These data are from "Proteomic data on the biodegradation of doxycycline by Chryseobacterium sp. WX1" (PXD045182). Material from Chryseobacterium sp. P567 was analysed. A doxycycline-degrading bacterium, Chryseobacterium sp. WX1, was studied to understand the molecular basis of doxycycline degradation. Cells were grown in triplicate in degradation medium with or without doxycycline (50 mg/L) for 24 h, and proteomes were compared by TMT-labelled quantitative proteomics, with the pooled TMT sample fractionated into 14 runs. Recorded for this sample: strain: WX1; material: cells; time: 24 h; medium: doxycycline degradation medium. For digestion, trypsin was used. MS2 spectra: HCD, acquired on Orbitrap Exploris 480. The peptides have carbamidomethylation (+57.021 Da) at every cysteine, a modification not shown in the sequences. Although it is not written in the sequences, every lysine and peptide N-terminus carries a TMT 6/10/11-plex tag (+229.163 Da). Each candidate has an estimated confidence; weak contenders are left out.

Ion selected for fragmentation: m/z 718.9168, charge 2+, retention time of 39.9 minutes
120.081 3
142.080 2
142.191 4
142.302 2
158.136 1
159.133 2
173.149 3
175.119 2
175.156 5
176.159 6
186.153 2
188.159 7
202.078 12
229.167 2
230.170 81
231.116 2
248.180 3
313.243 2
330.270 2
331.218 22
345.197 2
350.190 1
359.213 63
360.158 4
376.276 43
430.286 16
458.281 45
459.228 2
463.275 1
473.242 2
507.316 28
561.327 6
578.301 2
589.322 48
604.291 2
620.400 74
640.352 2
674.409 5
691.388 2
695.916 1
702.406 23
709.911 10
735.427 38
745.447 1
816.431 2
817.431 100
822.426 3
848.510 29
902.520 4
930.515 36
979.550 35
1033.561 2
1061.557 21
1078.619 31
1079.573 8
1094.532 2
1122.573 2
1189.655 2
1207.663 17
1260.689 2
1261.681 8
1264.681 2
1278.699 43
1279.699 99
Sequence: EVMLDLMK
Est. probability: 0.99
Not ruled out: none
PTMs: only the fixed ones
Elemental formula: C58[13C]8H115N11[15N]2O17S2
Calculated mass: 1435.8184 Da
Precursor mass error: +0.4 ppm
Intensity explained: 75%
From protein: Pyruvate kinase (pyk, A0A411DI40)
Position in protein: 22-29
Residues whose order the peaks leave open: none
Matched peaks:
120.081 3 ?
142.080 2 ?
142.191 4 ?
142.302 2 ?
158.136 1 ?
159.133 2 ?
173.149 3 ?
175.119 2 ?
175.156 5 ?
176.159 6 ?
186.153 2 ?
188.159 7 ?
202.078 12 ?
229.167 2 ?
230.170 81 intact tag
231.116 2 int VM
248.180 3 ?
313.243 2 ?
330.270 2 ?
331.218 22 a1
345.197 2 ?
350.190 1 ?
359.213 63 b1
360.158 4 int MLD
376.276 43 y1
430.286 16 a2
458.281 45 b2
459.228 2 int VMLD
463.275 1 ?
473.242 2 int MLDL
507.316 28 y2
561.327 6 a3
578.301 2 ?
589.322 48 b3
604.291 2 ?
620.400 74 y3
640.352 2 ?
674.409 5 a4
691.388 2 ?
695.916 1 ?
702.406 23 b4
709.911 10 precursor-H2O++
735.427 38 y4
745.447 1 ?
816.431 2 ?
817.431 100 b5
822.426 3 ?
848.510 29 y5
902.520 4 a6
930.515 36 b6
979.550 35 y6
1033.561 2 a7
1061.557 21 b7
1078.619 31 y7
1079.573 8 ?
1094.532 2 ?
1122.573 2 ?
1189.655 2 ?
1207.663 17 ?
1260.689 2 ?
1261.681 8 ?
1264.681 2 ?
1278.699 43 ?
1279.699 99 ?